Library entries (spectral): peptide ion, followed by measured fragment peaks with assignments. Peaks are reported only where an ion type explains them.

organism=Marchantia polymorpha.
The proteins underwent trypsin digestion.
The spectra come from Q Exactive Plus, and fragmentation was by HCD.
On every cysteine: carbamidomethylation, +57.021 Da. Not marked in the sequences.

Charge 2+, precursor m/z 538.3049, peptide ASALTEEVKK
733.409(999) <y_6>
212.103(727) <b_3-H2O>
129.102(472) <y_1-H2O>
846.491(450) <y_7>
159.077(353) <b_2>
917.530(322) <y_8>
147.113(318) <y_1>
230.114(290) <b_3>
131.082(279) <a_2>
157.134(241) <int AL-CO>
632.363(237) <y_5>
459.269(228) <y_8++>
502.785(224) <y_9++>
275.208(202) <y_2>
130.086(156) <y_1-NH3>
423.750(154) <y_7++>
185.129(150) <int AL>
529.301(116) <precursor-H2O++>
374.277(102) <y_3>
141.066(95) <b_2-H2O>
1004.568(93) <y_9>
360.139(87) <int TEE>
450.264(86) <y_8-H2O++>
493.779(79) <y_9-H2O++>
Reliability: 99%

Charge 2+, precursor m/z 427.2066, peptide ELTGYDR
611.278(999) <y_5>
510.230(901) <y_4>
215.139(778) <a_2>
175.119(724) <y_1>
453.209(358) <y_3>
290.146(296) <y_2>
136.076(233) <Imm-Y>
225.123(188) <b_2-H2O>
306.143(157) <y_5++>
102.055(154) <a_1>
159.077(154) <int TG>
492.223(138) <y_4-H2O>
326.171(130) <b_3-H2O>
243.134(108) <b_2>
131.082(102) <int TG-CO>
158.092(97) <y_1-NH3>
141.066(97) <int TG-H2O>
Reliability: 99%

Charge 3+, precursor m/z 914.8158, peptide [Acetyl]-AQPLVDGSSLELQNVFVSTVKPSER
1096.561(999) <y_20++>
1251.170(919) <y_23++>
242.113(861) <b_2>
488.245(761) <y_4>
834.444(760) <y_23+++>
101.071(675) <Imm-Q>
211.143(619) <int PL>
1039.048(592) <y_19++>
1146.094(578) <y_21++>
114.055(555) <b_1>
183.149(478) <int PL-CO>
452.249(478) <b_4>
425.238(441) <int PLVD>
339.165(422) <b_3>
903.487(419) <y_8>
1149.624(415) <y_10>
310.211(390) <int PLV>
616.340(287) <y_5>
1002.557(242) <y_9>
866.963(229) <y_15++>
967.020(226) <y_17++>
802.440(205) <y_14++>
923.503(175) <y_16++>
214.118(170) <a_2>
1362.734(166) <y_12>
424.254(153) <a_4>
175.118(151) <y_1>
1242.658(143) <y_23-NH3++>
1010.539(141) <y_18++>
816.457(125) <y_7>
1490.796(111) <y_13>
120.081(107) <Imm-F>
715.408(107) <y_6>
Reliability: 99%